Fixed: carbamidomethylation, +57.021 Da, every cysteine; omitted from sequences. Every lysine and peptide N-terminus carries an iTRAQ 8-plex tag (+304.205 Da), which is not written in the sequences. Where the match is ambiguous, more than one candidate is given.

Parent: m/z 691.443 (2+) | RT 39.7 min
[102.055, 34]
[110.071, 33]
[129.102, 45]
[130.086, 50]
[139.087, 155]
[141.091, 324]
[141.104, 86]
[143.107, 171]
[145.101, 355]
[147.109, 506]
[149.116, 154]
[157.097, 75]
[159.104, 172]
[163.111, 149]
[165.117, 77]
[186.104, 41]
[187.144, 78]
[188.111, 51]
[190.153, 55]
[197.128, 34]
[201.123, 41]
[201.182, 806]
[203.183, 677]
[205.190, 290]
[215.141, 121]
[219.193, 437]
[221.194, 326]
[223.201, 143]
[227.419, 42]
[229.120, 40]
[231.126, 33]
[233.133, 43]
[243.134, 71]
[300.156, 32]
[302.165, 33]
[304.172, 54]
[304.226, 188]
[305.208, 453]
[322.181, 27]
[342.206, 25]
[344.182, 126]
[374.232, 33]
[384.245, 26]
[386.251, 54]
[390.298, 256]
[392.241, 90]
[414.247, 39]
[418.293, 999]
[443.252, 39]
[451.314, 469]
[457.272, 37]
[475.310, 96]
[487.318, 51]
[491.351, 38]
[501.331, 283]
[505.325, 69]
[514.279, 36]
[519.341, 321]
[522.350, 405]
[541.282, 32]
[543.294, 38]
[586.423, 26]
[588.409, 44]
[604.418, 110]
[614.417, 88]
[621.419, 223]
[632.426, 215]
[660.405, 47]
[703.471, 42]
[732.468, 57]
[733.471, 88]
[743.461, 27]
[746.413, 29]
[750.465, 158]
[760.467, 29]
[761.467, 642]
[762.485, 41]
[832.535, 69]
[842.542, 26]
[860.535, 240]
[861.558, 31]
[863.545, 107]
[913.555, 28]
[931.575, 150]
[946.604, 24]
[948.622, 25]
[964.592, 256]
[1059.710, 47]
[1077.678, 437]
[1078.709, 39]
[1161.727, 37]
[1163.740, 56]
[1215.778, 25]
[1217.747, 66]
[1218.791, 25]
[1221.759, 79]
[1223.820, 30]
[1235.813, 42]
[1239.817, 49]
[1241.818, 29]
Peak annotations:
451.314: y1
522.350: y2
621.419: y3
750.465: y4
863.545: y5
964.592: y6
418.293: b1
519.341: b2
632.426: b3
761.467: b4
860.535: b5
931.575: b6
505.325: y2-NH3
501.331: b2-H2O
614.417: b3-H2O
743.461: b4-H2O
913.555: b6-H2O
390.298: a1
491.351: a2
733.471: a4
832.535: a5
300.156: internal EVA
344.182: internal TLE
102.055: immonium E
305.208: tag ion
Candidate: ITLEVAK
Chance of being right: 99%
Lower-ranked matches: none
Mods: only the fixed ones
Molecular formula: C49[13C]14H112N14[15N]2O17
Calculated mass: 1380.8802 Da
Intensity explained: 42%
Bond coverage: 6 of 6
Protein: V-type proton ATPase catalytic subunit A (ATP6V1A, A0A452FE38)
Protein positions: 508-514
Observed mass: 1380.871 Da
Order taken from the database: none

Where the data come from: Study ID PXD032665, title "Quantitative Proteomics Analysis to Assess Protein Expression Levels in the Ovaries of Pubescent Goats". Sample from Capra hircus. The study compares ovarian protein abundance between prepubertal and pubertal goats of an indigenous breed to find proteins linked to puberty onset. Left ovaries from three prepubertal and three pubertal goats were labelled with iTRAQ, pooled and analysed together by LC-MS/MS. The sample: strain: Anhui white goat; material: ovary; itraq mix: prepubertal and pubertal ovaries. Digestion enzyme: trypsin. Acquisition was done on Q Exactive HF.